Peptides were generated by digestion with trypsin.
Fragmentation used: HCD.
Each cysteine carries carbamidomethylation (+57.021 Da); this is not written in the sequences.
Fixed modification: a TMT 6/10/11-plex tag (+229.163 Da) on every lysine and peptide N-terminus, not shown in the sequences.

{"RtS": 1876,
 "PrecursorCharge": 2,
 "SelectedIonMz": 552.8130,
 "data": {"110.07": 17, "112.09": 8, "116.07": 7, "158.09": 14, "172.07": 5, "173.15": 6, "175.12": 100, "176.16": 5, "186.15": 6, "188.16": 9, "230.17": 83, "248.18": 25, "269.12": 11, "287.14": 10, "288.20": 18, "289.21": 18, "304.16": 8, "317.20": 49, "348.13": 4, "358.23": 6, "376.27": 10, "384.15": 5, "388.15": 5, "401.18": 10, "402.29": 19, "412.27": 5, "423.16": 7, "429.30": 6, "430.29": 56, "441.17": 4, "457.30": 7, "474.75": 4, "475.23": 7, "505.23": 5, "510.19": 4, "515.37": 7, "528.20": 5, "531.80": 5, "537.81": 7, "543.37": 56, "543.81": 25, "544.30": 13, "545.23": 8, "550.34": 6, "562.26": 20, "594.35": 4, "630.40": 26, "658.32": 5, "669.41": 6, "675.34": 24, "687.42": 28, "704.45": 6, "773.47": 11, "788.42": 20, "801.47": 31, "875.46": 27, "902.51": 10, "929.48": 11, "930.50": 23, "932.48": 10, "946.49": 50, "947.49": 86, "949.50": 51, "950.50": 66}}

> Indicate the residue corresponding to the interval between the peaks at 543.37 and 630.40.
Observed 87.03, residue mass 87.03, matched to serine (S).

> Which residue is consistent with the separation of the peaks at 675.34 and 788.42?
The peaks are 113.08 apart, matching leucine or isoleucine (L/I) with residue mass 113.08.

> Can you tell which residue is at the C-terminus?
Arginine (R)

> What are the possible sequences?
SILSGNER (0.99)

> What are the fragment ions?
112.09 (Imm-R-NH3), 158.09 (y1-NH3), 172.07 (int GN), 175.12 (y1), 230.17 (cleaved tag), 287.14 (y2-NH3), 289.21 (a1), 304.16 (y2), 317.20 (b1), 388.15 (int SGNE), 401.18 (y3-NH3), 402.29 (a2), 412.27 (b2-H2O), 430.29 (b2), 475.23 (y4), 515.37 (a3), 543.37 (b3), 543.81 (precursor-H2O++), 544.30 (precursor-NH3++), 545.23 (y5-NH3), 562.26 (y5), 630.40 (b4), 658.32 (y6-NH3), 669.41 (b5-H2O), 675.34 (y6), 687.42 (b5), 773.47 (a6), 788.42 (y7), 801.47 (b6)

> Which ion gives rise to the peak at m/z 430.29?
The ion b2 gives the peak at m/z 430.29; it corresponds to the first 2 residues (SI), charge 1+.